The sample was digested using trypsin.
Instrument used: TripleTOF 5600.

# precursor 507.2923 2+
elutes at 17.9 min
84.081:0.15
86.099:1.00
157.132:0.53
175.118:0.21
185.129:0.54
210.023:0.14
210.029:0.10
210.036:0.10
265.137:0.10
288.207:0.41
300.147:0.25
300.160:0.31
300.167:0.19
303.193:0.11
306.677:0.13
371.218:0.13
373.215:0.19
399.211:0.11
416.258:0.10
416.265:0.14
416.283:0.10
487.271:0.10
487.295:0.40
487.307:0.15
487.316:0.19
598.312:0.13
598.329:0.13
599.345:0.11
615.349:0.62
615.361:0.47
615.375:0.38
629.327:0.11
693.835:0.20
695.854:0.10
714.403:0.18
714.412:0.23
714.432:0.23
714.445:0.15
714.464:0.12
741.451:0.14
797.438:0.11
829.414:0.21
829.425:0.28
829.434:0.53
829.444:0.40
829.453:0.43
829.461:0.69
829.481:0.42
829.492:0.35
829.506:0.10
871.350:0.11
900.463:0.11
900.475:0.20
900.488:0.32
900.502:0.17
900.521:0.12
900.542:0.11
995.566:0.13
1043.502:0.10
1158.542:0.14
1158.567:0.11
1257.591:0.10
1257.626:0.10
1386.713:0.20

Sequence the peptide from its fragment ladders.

Precursor m/z 507.2923, charge 2+, neutral mass 1012.570 Da.

y ladder, read from the C-terminal end, beginning with water plus a proton (19.018):
y1 175.118: +156.100 = R
y3 416.265: +241.147 = tentatively L/I + Q, order unknown
y4 487.295: +71.030 = A
y5 615.361: +128.066 = Q
y6 714.432: +99.071 = V
y7 829.453: +115.021 = D
y8 900.488: +71.035 = A
From the last y ion to the whole peptide (MH+): 113.09 = L/I

Here is the b series, read from the N-terminus and starting from a proton (1.007):
b2 185.129: +184.122 = tentatively A + L/I, order unknown
b3 300.160: +115.031 = D
b? 598.312: +298.152 = an unread stretch
Remaining mass between the last b ion and MH+ - H2O: 397.25 = an unread stretch

Partial sequence: LADVQA{241.147}R. Leu and Ile weigh the same, so both are written L.

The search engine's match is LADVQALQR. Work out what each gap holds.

241.147 = LQ (calculated 241.143)
Whole peptide: calculated 1012.567 Da, measured 1012.570.

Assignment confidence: 99%
Marked peaks:
86.099: imm. L/I
157.132: a2
175.118: y1
185.129: b2
300.160: b3
416.265: y3
487.295: y4
598.312: b6
598.329: y5-NH3
615.361: y5
714.432: y6
829.453: y7
900.488: y8